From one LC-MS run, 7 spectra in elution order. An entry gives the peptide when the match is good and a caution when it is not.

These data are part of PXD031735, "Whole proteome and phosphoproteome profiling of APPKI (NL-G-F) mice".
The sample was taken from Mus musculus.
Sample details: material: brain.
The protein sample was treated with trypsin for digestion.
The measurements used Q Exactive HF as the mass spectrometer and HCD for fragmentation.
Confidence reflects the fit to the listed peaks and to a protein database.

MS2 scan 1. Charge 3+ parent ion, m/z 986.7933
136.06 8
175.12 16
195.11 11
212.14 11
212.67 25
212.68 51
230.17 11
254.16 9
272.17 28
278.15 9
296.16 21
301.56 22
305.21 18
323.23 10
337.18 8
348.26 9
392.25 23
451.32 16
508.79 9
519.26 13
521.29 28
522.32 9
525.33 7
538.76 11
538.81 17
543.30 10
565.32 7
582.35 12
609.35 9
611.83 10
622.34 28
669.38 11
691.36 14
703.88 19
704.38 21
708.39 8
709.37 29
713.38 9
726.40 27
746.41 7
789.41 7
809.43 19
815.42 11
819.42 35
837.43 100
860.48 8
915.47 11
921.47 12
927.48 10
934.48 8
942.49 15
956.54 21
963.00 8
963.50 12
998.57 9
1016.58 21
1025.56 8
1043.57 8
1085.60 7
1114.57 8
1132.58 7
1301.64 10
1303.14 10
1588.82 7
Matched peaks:
mz,ion
175.12,y_1
272.17,y_2
525.33,y_4
582.35,y_5
669.38,y_6
1016.58,y_9
508.79,y_9^2+
392.25,b_1
521.29,b_2
622.34,b_3
709.37,b_4
837.43,b_5
934.48,b_6
1132.58,b_8
254.16,y_2-18
565.32,y_5-17
789.41,y_7-17
998.57,y_9-18
1085.60,y_10-98
543.30,y_10-98^2+
611.83,y_11-98^2+
703.88,y_13-98^2+
691.36,b_4-18
819.42,b_5-18
1114.57,b_8-18
809.43,a_5
195.11,internal PP
278.15,internal PPT-18
296.16,internal PPT
305.21,intact tag
704.38,y_13-98^2+ iso1
What it could be:
#1 (tmtpro)-SETSQPPTPGS(ph)PSHS(ph)PLHSGPRPR at M+1 (probable)
Mods: a TMTpro tag on the N-terminus, phosphorylation on S11 and phosphorylation on S15
Organism: Mus musculus
Order not fixed by the main ion series: P7-T8, P9-S15, P16-H18, P21-R22

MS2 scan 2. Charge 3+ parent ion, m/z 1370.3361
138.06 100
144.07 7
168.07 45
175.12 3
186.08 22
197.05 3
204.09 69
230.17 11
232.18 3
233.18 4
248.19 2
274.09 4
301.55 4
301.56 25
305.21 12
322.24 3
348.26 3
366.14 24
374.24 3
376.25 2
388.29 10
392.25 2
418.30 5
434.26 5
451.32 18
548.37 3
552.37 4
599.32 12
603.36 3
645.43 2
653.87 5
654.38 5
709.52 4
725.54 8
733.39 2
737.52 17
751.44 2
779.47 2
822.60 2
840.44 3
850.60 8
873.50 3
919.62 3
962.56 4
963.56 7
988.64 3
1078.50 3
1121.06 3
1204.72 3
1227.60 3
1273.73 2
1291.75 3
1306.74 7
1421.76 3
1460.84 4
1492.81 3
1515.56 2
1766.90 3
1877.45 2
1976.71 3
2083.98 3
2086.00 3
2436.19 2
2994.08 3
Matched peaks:
mz,ion
451.32,y_1
962.56,y_6
1306.74,y_9
653.87,y_9^2+
1421.76,y_10
1492.81,y_11
737.52,b_1
850.60,b_2
919.62,b_3-98
709.52,a_1
822.60,a_2
305.21,intact tag
654.38,y_9^2+ iso1
963.56,y_6 iso1
What it could be:
#1 (tmtpro)-K(tmtpro)LS(ph)SSES(ph)PAPDTGSSAASGEADTSRPGTQQK(tmtpro) at M+2 (unlikely)
#2 (tmtpro)-K(tmtpro)LSS(ph)SES(ph)PAPDTGSSAASGEADTSRPGTQQK(tmtpro) at M+2 (unlikely)
#3 (tmtpro)-K(tmtpro)LSSSES(ph)PAPDTGSSAAS(ph)GEADTSRPGTQQK(tmtpro) at M+2 (unlikely)
#4 (tmtpro)-K(tmtpro)LSSS(ph)ES(ph)PAPDTGSSAASGEADTSRPGTQQK(tmtpro) at M+2 (unlikely)
Localization is not certain.

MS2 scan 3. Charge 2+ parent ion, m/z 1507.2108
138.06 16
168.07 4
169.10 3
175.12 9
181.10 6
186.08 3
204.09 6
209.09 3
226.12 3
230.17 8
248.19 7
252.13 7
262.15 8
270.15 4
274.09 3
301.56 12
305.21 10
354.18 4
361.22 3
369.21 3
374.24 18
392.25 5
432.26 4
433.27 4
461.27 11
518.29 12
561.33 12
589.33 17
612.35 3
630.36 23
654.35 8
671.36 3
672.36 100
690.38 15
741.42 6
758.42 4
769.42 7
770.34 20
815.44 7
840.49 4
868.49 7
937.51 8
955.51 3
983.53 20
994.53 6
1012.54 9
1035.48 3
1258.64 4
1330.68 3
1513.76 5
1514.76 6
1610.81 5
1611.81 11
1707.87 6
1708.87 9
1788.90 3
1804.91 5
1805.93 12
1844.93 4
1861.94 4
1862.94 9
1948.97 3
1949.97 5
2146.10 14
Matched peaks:
mz,ion
175.12,y_1
262.15,y_2
361.22,y_3
432.26,y_4
630.36,y_6
758.42,y_7
815.44,y_8
983.53,y_10
1258.64,y_13
1513.76,y_16
1610.81,y_17
1707.87,y_18
1804.91,y_19
1861.94,y_20
392.25,b_1
612.35,y_6-18
1844.93,y_20-17
461.27,b_2-98
518.29,b_3-98
589.33,b_4-98
690.38,b_5-98
770.34,b_5-18
226.12,internal PAG
252.13,internal GPP
270.15,internal ATP
354.18,internal PAGQ
369.21,internal ATPV
305.21,intact tag
1514.76,y_16 iso1
1611.81,y_17 iso1
1708.87,y_18 iso1
1805.93,y_19 iso1
1862.94,y_20 iso1
What it could be:
#1 (tmtpro)-SS(ph)GATPVS(ph)GPPPPSASSTPAGQPTAVSR at M+1 (possible)
#2 (tmtpro)-SS(ph)GAT(ph)PVSGPPPPSASSTPAGQPTAVSR at M+1 (unlikely)
#3 (tmtpro)-S(ph)SGAT(ph)PVSGPPPPSASSTPAGQPTAVSR at M+1 (unlikely)
#4 (tmtpro)-S(ph)SGATPVS(ph)GPPPPSASSTPAGQPTAVSR at M+1 (unlikely)
Localization is not certain.
Organism: Mus musculus

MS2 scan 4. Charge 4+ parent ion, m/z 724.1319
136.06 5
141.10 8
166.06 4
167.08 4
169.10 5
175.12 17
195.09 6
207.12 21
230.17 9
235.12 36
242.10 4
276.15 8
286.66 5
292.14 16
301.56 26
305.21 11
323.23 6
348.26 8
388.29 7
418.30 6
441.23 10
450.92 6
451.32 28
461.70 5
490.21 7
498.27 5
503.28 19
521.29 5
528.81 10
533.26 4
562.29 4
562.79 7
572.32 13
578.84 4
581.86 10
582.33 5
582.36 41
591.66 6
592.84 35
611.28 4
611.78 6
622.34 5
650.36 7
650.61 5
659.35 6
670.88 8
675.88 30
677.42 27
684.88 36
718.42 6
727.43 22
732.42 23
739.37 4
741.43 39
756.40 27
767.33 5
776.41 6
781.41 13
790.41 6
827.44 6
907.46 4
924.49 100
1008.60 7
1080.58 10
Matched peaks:
mz,ion
175.12,y_1
572.32,y_6
286.66,y_6^2+
659.35,y_7
756.40,y_8
827.44,y_9
924.49,y_10
1080.58,y_12
790.41,b_12^2+
907.46,b_14^2+
739.37,y_8-17
503.28,y_11-18^2+
528.81,b_8-98^2+
592.84,b_9-98^2+
684.88,b_11-98^2+
741.43,b_12-98^2+
781.41,b_12-18^2+
348.26,a_1
141.10,internal PA-28
169.10,internal PA
195.09,internal HG
207.12,internal PH-28
235.12,internal PH
292.14,internal PHG
305.21,intact tag
What it could be:
#1 (tmtpro)-AS(ph)RPLSASQPSLPHGVPAPSPAASAR (unlikely)
#2 (tmtpro)-ASRPLS(ph)ASQPSLPHGVPAPSPAASAR (unlikely)
#3 (tmtpro)-ASRPLSAS(ph)QPSLPHGVPAPSPAASAR (unlikely)
Localization is not certain.
Organism: Mus musculus

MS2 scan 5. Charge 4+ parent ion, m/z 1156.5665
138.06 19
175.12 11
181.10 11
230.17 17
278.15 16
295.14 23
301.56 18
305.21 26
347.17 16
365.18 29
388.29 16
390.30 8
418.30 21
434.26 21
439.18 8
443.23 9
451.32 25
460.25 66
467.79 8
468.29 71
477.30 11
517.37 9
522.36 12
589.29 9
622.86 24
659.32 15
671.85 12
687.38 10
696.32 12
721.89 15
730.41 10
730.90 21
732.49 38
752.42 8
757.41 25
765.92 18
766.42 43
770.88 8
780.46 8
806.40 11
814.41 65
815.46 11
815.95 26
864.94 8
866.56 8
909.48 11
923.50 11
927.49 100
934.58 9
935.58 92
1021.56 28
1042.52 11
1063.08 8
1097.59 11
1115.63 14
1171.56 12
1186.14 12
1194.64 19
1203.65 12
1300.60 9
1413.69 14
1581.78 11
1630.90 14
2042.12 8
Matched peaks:
mz,ion
175.12,y_1
460.25,y_4
589.29,y_5
814.41,y_7
927.49,y_8
1042.52,y_9
1171.56,y_10
1300.60,y_11
1413.69,y_12
923.50,y_13^2+
2042.12,y_15
1021.56,y_15^2+
434.26,b_1
866.56,b_2
671.85,b_6^2+
443.23,y_4-17
909.48,y_8-18
1063.08,y_16-98^2+
1203.65,y_19-98^2+
935.58,b_3-98
468.29,b_3-98^2+
622.86,b_6-98^2+
730.41,b_8-98^2+
770.88,b_8-17^2+
765.92,b_9-98^2+
806.40,b_9-17^2+
815.46,b_10-98^2+
305.21,intact tag
What it could be:
#1 (tmtpro)-EK(tmtpro)S(ph)PPDQSAVPNT(ph)PPST(ph)PVK(tmtpro)LEEDLPQEPTSR (probable)
Mods: a TMTpro tag on the N-terminus, a TMTpro tag on K2, phosphorylation on S3, phosphorylation on T13, phosphorylation on T17 and a TMTpro tag on K20
Organism: Mus musculus
Order not fixed by the main ion series: S3-D6, Q7-T17, P18-V19, P26-Q27, P29-S31

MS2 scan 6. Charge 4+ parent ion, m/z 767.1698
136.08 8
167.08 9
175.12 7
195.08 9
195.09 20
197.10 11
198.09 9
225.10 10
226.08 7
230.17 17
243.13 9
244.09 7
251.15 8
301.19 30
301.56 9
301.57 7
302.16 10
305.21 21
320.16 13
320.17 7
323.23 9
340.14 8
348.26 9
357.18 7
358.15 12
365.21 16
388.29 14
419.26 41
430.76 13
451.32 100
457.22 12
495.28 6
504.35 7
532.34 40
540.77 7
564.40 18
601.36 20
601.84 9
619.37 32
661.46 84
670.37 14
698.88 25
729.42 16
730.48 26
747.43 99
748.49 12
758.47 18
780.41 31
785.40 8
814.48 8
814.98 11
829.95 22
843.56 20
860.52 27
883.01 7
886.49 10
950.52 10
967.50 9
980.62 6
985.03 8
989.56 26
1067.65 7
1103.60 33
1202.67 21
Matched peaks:
mz,ion
451.32,y_1
564.40,y_2
661.46,y_3
419.26,b_1
532.34,b_2
619.37,b_3
747.43,b_4
860.52,b_5
989.56,b_6
1103.60,b_7
1202.67,b_8
670.37,b_9^2+
698.88,b_10^2+
780.41,b_11^2+
829.95,b_12^2+
886.49,b_13^2+
950.52,b_14^2+
730.48,y_4-98
843.56,y_5-98
980.62,y_6-98
1067.65,y_7-98
814.48,y_12-98^2+
883.01,y_13-98^2+
601.36,b_3-18
729.42,b_4-18
985.03,b_15-18^2+
504.35,a_2
195.09,internal HG
197.10,internal SH-28
225.10,internal SH
226.08,internal EN-18
243.13,internal IE
244.09,internal EN
251.15,internal HI
320.16,internal GYV
357.18,internal IEN
358.15,internal HGY
457.22,internal VHGY
136.08,imm. Y
305.21,intact tag
814.98,y_12-98^2+ iso1
What it could be:
#1 (tmtpro)-NLSQIENVHGYVLQSHIS(ph)PLK(tmtpro) at M+1 (confident)
Mods: a TMTpro tag on the N-terminus, phosphorylation on S18 and a TMTpro tag on K21
Organism: Mus musculus
Order not fixed by the main ion series: S15-S18

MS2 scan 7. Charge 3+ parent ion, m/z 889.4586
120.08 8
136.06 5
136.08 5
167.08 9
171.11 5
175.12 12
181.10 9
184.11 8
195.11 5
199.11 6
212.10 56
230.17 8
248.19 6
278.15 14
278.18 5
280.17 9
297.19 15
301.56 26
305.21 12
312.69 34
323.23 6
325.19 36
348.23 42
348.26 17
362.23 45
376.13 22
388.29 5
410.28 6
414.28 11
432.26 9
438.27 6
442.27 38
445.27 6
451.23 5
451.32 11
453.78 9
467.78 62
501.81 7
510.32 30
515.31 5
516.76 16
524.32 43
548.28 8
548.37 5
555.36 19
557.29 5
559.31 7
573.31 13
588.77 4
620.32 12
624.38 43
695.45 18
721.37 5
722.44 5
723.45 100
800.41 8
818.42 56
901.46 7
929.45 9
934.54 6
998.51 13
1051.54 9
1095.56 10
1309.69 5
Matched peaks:
mz,ion
175.12,y_1
432.26,y_4
620.32,y_6
721.37,y_7
818.42,y_8
442.27,b_1
555.36,b_2
278.18,b_2^2+
516.76,b_6^2+
573.31,b_7^2+
800.41,y_8-18
901.46,y_9-98
451.23,y_9-98^2+
998.51,y_10-98
1095.56,y_11-98
548.28,y_11-98^2+
1309.69,y_13-98
624.38,b_3-98
312.69,b_3-98^2+
723.45,b_4-98
362.23,b_4-98^2+
934.54,b_6-98
467.78,b_6-98^2+
524.32,b_7-98^2+
414.28,a_1
171.11,internal GL
181.10,internal TP-18
184.11,internal PN-28
195.11,internal PP
199.11,internal TP
212.10,internal PN
325.19,internal PNI
376.13,internal PPT(ph)
438.27,internal PNII
305.21,intact tag
What it could be:
#1 (tmtpro)-HLS(ph)VPNIIITPPT(ph)PTGMGLSR at M+1 (probable)
#2 (tmtpro)-HLS(ph)VPNIIIT(ph)PPTPTGMGLSR at M+1 (unlikely)
Localization is not certain.
Mods: a TMTpro tag on the N-terminus, phosphorylation on S3 and phosphorylation on T13
Order not fixed by the main ion series: S3-N6, I8-T13, G16-M17, G18-S20